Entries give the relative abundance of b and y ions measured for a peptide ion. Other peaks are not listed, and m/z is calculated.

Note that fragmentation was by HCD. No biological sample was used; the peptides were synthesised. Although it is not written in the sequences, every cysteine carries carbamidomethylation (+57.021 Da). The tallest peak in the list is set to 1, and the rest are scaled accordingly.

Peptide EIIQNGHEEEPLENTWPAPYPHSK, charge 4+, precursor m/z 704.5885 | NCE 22
147.1128 0.016 (y1); 234.1448 0.024 (y2); 243.1339 0.099 (b2); 364.6899 0.101 (y6 2+);
448.7349 0.423 (y8 2+); 468.2565 0.061 (y4); 541.7745 0.088 (y9 2+); 546.2755 0.085 (y14 3+);
590.2675 0.035 (b10 2+); 638.7938 0.028 (b11 2+); 649.3198 0.040 (y11 2+); 695.3359 0.055 (b12 2+);
713.8411 0.029 (y12 2+); 728.3726 0.284 (y6); 740.0115 0.037 (y19 3+); 759.8572 0.039 (b13 2+);
778.0258 0.089 (y20 3+); 799.4097 0.074 (y7); 816.8787 0.062 (b14 2+); 818.9095 0.207 (y14 2+);
820.7120 0.154 (y21 3+); 858.4067 0.432 (y22 3+); 867.4025 0.398 (b15 2+); 896.4625 1.000 (y8);
960.4421 0.034 (b16 2+); 1082.5417 0.044 (y9); 1179.5277 0.094 (b10); 1389.6644 0.025 (b12)

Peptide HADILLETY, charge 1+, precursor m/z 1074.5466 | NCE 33
182.0812 0.018 (y1); 209.1033 0.366 (b2); 283.1288 0.033 (y2); 324.1302 0.809 (b3);
437.2143 1.000 (b4); 550.2984 0.990 (b5); 663.3824 0.473 (b6); 792.4250 0.333 (b7);
893.4727 0.101 (b8)

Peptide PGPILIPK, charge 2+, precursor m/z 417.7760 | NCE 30
147.1128 0.346 (y1); 155.0815 0.262 (b2); 244.1656 1.000 (y2); 252.1343 0.038 (b3);
340.7389 0.393 (y6 2+); 357.2496 0.101 (y3); 365.2183 0.230 (b4); 369.2496 0.013 (y7 2+);
470.3337 0.119 (y4); 478.3024 0.463 (b5); 583.4178 0.053 (y5); 591.3865 0.197 (b6);
680.4705 0.178 (y6); 737.4920 0.366 (y7)

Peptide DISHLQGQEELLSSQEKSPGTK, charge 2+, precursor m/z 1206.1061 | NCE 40
147.1128 0.085 (y1); 229.1183 0.035 (b2); 248.1605 0.213 (y2); 305.1819 0.228 (y3);
316.1503 0.027 (b3); 402.2347 1.000 (y4); 453.2092 0.788 (b4); 489.2667 0.389 (y5);
566.2933 0.398 (b5); 617.3617 0.107 (y6); 694.3519 0.192 (b6); 746.4043 0.064 (y7);
751.3734 0.077 (b7); 769.3783 0.033 (b14 2+); 874.4629 0.026 (y8); 879.4319 0.075 (b8);
961.4949 0.042 (y9); 1008.4745 0.064 (b9); 1048.5270 0.080 (y10); 1048.5345 0.080 (y19 2+);
1137.5171 0.096 (b10); 1161.6110 0.024 (y11); 1250.6012 0.033 (b11); 1363.6852 0.014 (b12)

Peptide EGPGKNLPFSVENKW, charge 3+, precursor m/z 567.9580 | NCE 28
187.0713 0.080 (b2); 205.0972 0.210 (y1); 284.1241 0.008 (b3); 288.6425 0.007 (y4 2+);
333.1921 0.239 (y2); 338.1767 0.215 (y5 2+); 341.1456 0.007 (b4); 348.6874 0.083 (b7 2+);
381.6927 0.134 (y6 2+); 397.2138 0.368 (b8 2+); 447.2350 0.406 (y3); 455.2269 0.022 (y7 2+);
469.2405 0.035 (b5); 470.7480 0.077 (b9 2+); 503.7533 0.962 (y8 2+); 514.2640 0.090 (b10 2+);
563.7982 0.011 (b11 2+); 576.2776 0.808 (y4); 583.2834 0.069 (b6); 628.3195 0.009 (b12 2+);
675.3461 0.442 (y5); 681.3643 0.042 (y11 2+); 685.3409 0.011 (b13 2+); 696.3675 0.479 (b7);
709.8750 0.079 (y12 2+); 749.3884 0.030 (b14 2+); 758.4014 0.168 (y13 2+); 762.3781 1.000 (y6);
786.9121 0.052 (y14 2+); 909.4465 0.366 (y7); 940.4887 0.065 (b9); 1006.4993 0.176 (y8);
1027.5208 0.037 (b10); 1126.5891 0.008 (b11); 1233.6262 0.007 (y10)

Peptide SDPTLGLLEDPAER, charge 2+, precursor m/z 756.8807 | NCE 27
175.1190 0.033 (y1); 203.0663 0.018 (b2); 300.1190 0.019 (b3); 401.1667 0.108 (b4);
472.2514 0.434 (y4); 514.2507 0.176 (b5); 556.8010 0.019 (y10 2+); 571.2722 0.132 (b6);
587.2784 0.178 (y5); 607.3248 0.008 (y11 2+); 655.8512 0.871 (y12 2+); 684.3563 0.215 (b7);
716.3210 0.332 (y6); 797.4404 0.123 (b8); 829.4050 0.515 (y7); 926.4829 0.039 (b9);
942.4891 0.200 (y8); 999.5106 1.000 (y9); 1041.5099 0.017 (b10); 1112.5946 0.189 (y10);
1213.6423 0.048 (y11); 1310.6951 0.029 (y12)

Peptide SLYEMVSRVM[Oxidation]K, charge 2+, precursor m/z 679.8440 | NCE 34
147.1128 0.191 (y1); 201.1234 0.735 (b2); 294.1482 0.145 (y2); 364.1867 0.334 (b3);
368.2127 0.032 (y6 2+); 393.2166 0.047 (y3); 433.7330 0.134 (y7 2+); 493.2293 0.243 (b4);
498.2543 0.078 (y8 2+); 549.3177 0.114 (y4); 579.7859 0.381 (y9 2+); 624.2698 0.053 (b5);
636.3497 0.640 (y5); 723.3382 0.033 (b6); 735.4182 0.701 (y6); 866.4587 1.000 (y7);
966.4713 0.251 (b8); 995.5012 0.849 (y8); 1065.5398 0.099 (b9); 1158.5646 0.661 (y9);
1212.5752 0.041 (b10)

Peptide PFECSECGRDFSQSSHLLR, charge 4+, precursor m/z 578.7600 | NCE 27
175.1190 0.086 (y1); 245.1284 0.430 (b2); 269.6766 0.166 (y4 2+); 288.2030 0.101 (y2);
313.1927 0.061 (y5 2+); 356.7086 0.100 (y6 2+); 374.1711 0.153 (b3); 401.2871 0.225 (y3);
521.5880 0.136 (y13 3+); 538.3460 0.198 (y4); 593.6128 0.203 (y15 3+); 619.7319 0.053 (b10 2+);
625.3780 0.132 (y5); 637.9177 0.083 (b16 3+); 646.9564 0.670 (y16 3+); 689.9705 1.000 (y17 3+);
701.8629 0.108 (y12 2+); 712.4100 0.246 (y6); 738.9933 0.908 (y18 3+); 781.8782 0.159 (y13 2+);
846.3995 0.157 (y14 2+); 889.9156 0.428 (y15 2+); 927.5007 0.065 (y8); 969.9309 0.329 (y16 2+)